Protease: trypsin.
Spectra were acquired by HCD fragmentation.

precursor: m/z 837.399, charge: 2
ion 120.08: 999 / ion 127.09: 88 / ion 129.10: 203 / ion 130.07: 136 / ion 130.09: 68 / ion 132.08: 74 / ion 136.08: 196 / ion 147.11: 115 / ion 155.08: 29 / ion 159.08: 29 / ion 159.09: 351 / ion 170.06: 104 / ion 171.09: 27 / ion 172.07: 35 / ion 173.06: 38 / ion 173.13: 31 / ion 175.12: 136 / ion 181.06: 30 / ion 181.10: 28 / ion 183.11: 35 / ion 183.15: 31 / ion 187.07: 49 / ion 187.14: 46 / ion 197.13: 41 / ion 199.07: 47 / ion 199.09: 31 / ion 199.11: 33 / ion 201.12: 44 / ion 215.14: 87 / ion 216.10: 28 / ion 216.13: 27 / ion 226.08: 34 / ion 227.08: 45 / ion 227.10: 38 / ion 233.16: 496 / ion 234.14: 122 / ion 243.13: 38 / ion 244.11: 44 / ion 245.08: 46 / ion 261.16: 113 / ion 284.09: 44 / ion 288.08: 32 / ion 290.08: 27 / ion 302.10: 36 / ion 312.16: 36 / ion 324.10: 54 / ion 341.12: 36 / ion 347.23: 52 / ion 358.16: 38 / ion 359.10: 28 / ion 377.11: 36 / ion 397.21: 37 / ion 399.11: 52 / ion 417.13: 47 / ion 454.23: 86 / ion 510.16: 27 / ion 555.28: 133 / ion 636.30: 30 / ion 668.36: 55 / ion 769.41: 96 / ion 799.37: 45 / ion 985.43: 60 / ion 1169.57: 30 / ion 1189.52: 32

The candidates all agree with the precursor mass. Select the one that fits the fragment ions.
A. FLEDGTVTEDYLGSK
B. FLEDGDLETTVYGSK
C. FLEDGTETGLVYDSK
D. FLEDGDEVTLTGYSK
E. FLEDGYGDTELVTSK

D, that is, FLEDGDEVTLTGYSK. How many b and y ions does each candidate match? 4 for A, 5 for B, 4 for C, 9 for D and 4 for E.

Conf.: very strong
Fragment annotation:
120.08: imm. F
233.16: a2
129.10: y1-18
136.08: imm. Y
555.28: y5
234.14: y2
147.11: y1
261.16: b2
769.41: y7
215.14: internal-TL
454.23: y4
130.09: y1-17
668.36: y6
417.13: internal-EDGD
245.08: internal-ED
187.14: internal-TL-28
201.12: internal-VT
284.09: internal-EDG-18
197.13: internal-TL-18
243.13: internal-LE
173.06: internal-DG
397.21: y3
302.10: internal-EDG
183.11: internal-VT-18
288.08: internal-DGD
173.13: internal-VT-28
1169.57: y11
159.08: internal-TG
216.13: y2-18